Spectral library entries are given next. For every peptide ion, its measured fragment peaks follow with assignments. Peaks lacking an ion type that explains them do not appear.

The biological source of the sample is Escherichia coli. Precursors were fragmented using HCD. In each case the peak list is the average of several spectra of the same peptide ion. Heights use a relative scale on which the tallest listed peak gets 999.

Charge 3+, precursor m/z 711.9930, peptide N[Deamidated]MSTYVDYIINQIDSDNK
<peaks>
m_z=147.113 | y=245 | label=y1;
m_z=199.181 | y=145 | label=internal-II-CO;
m_z=201.124 | y=108 | label=internal-ID-CO;
m_z=219.080 | y=944 | label=a2;
m_z=227.176 | y=112 | label=internal-II;
m_z=228.134 | y=223 | label=internal-IN;
m_z=229.118 | y=88 | label=internal-ID;
m_z=235.144 | y=151 | label=internal-YV-CO;
m_z=237.124 | y=135 | label=internal-TY-CO;
m_z=243.109 | y=388 | label=internal-NQ;
m_z=244.130 | y=122 | label=y2-NH3;
m_z=247.075 | y=487 | label=b2;
m_z=249.160 | y=88 | label=internal-YI-CO;
m_z=251.103 | y=117 | label=internal-DY-CO;
m_z=261.156 | y=571 | label=y2;
m_z=263.139 | y=88 | label=internal-YV;
m_z=265.118 | y=128 | label=internal-TY;
m_z=277.155 | y=74 | label=internal-YI;
m_z=279.098 | y=193 | label=internal-DY;
m_z=316.096 | y=141 | label=b3-H2O;
m_z=334.106 | y=102 | label=b3;
m_z=334.140 | y=243 | label=internal-STY-H2O;
m_z=352.151 | y=131 | label=internal-STY;
m_z=376.183 | y=142 | label=y3;
m_z=392.182 | y=162 | label=internal-DYI;
m_z=417.144 | y=248 | label=b4-H2O;
m_z=463.214 | y=535 | label=y4;
m_z=479.215 | y=89 | label=internal-TYVD;
m_z=541.229 | y=98 | label=internal-YVDY;
m_z=560.234 | y=90 | label=y5-H2O;
m_z=561.219 | y=81 | label=y5-NH3;
m_z=578.242 | y=982 | label=y5;
m_z=580.207 | y=201 | label=b5-H2O;
m_z=598.218 | y=141 | label=b5;
m_z=691.326 | y=739 | label=y6;
m_z=697.288 | y=149 | label=b6;
m_z=802.361 | y=218 | label=y7-NH3;
m_z=812.313 | y=262 | label=b7;
m_z=819.386 | y=361 | label=y7;
m_z=916.403 | y=269 | label=y8-NH3;
m_z=933.428 | y=999 | label=y8;
m_z=975.377 | y=310 | label=b8;
m_z=1029.487 | y=236 | label=y9-NH3;
m_z=1046.514 | y=637 | label=y9
</peaks>
P(correct): 99%

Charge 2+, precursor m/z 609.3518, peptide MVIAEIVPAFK
<peaks>
m_z=104.053 | y=147 | label=immonium M;
m_z=120.081 | y=180 | label=immonium F;
m_z=129.102 | y=168 | label=y1-H2O;
m_z=147.113 | y=189 | label=y1;
m_z=157.133 | y=173 | label=internal-IA-CO;
m_z=185.129 | y=215 | label=internal-IA;
m_z=203.122 | y=985 | label=a2;
m_z=231.117 | y=801 | label=b2;
m_z=344.199 | y=186 | label=b3;
m_z=462.271 | y=999 | label=y4;
m_z=561.340 | y=175 | label=y5;
m_z=674.425 | y=190 | label=y6;
m_z=803.465 | y=261 | label=y7;
m_z=874.503 | y=505 | label=y8;
m_z=987.588 | y=314 | label=y9
</peaks>
P(correct): 99%